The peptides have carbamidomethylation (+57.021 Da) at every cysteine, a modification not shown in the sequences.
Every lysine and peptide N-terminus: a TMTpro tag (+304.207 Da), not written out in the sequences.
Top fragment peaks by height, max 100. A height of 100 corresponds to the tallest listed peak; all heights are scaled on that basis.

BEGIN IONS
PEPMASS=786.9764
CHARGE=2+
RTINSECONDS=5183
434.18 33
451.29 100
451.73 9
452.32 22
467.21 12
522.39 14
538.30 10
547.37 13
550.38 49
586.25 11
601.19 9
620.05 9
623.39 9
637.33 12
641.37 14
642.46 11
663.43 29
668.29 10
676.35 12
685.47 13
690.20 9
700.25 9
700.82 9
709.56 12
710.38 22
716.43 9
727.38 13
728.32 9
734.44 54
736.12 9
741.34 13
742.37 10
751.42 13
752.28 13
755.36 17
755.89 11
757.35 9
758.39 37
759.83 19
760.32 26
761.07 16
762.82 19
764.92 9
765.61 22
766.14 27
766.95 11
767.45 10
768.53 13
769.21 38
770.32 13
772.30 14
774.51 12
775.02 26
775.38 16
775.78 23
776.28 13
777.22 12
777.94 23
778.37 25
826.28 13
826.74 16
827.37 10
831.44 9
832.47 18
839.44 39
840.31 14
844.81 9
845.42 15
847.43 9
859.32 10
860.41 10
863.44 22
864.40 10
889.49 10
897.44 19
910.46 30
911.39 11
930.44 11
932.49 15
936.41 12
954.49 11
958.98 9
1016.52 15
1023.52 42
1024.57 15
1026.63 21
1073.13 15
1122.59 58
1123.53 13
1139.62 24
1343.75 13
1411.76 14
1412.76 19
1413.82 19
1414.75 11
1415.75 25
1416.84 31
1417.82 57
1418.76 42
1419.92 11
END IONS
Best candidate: ELYEALVK
Est. probability: 0.99
Mass error: -2.4 ppm; Intensity explained: 34%; From protein: 2-hydroxyacylsphingosine 1-beta-galactosyltransferase (UGT8, Q16880); Residues: 408-415; Taxon: Homo sapiens; Measured neutral mass: 1571.938 Da; Order not fixed by the main ion series: none
Ion assignments: 451.29 -> y1 | 1122.59 -> b7 | 734.44 -> y4 | 550.38 -> y2 | 1023.52 -> b6 | 839.44 -> b4 | 434.18 -> b1 | 910.46 -> b5 | 663.43 -> y3 | 1139.62 -> y7 | 777.94 -> p-H2O(2+) | 710.38 -> b3 | 863.44 -> y5 | 1026.63 -> y6 | 1024.57 -> b6 13C | 840.31 -> b4 13C | 547.37 -> b2 | 1123.53 -> b7 13C | 911.39 -> b5 13C | 864.40 -> y5 13C

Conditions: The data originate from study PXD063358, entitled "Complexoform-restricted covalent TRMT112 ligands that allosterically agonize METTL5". Organism: Homo sapiens. The sample: strain: Ramos; material: cells; extract: streptavidin enrichment of probe-labelled proteins (protein-directed ABPP); method: TMT multiplex, MS3, Orbitrap; multiplexed conditions: DMSO or competitors FWG-1A, FWG-1B, FWG-2A, FWG-2B (50 µM, 3 h) followed by alkyne probes FWG-3A, FWG-3B, FWG-4A, FWG-4B (10 µM, 1 h); fraction: 07. Digestion protease: trypsin. Fragmentation used: CID. Fragment m/z values are accurate only to about 0.5.